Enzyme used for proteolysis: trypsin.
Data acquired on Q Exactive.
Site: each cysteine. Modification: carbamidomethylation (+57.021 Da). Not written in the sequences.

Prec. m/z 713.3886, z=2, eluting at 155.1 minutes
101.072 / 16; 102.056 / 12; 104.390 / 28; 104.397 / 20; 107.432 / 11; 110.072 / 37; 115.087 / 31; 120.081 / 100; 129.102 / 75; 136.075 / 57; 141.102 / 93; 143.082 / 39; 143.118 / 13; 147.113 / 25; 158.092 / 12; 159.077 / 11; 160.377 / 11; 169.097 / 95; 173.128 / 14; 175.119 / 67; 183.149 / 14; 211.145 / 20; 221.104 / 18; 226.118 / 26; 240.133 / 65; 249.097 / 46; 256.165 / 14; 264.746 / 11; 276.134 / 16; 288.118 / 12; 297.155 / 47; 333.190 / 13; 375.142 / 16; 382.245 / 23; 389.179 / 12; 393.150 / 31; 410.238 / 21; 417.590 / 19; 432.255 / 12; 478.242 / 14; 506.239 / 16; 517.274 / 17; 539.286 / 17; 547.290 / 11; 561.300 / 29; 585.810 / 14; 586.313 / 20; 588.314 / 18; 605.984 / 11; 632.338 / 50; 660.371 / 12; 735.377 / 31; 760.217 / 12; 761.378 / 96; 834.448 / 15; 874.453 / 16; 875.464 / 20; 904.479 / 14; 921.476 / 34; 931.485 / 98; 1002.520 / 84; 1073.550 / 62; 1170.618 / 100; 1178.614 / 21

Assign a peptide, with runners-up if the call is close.
AALPAAGIEAEVTGR [99%]

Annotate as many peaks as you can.
102.06 immonium E, 115.09 a2, 143.08 b2, 158.09 y1-NH3, 175.12 y1, 240.13 internal-PAA, 256.17 b3, 297.16 internal-PAAG, 333.19 y3, 410.24 internal-PAAGI, 432.26 y4, 539.29 internal-PAAGIE, 561.30 y5, 585.81 y12(2+), 586.31 y12(2+) isotope, 632.34 y6, 761.38 y7, 931.49 y9, 1002.52 y10, 1073.55 y11, 1170.62 y12

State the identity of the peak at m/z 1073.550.
m/z 1073.550 is labelled y11, which refers to the last 11 residues (AAGIEAEVTGR), charge 1+.

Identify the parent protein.
RelA/SpoT family protein (L490_2789, A0ABR4RJJ7), residues 269 to 283.

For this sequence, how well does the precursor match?
From the calculated m/z, 713.3884, an error of +0.2 ppm follows.

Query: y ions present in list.
y1, y3, y4, y5, y6, y7, y9, y10, y11 and y12.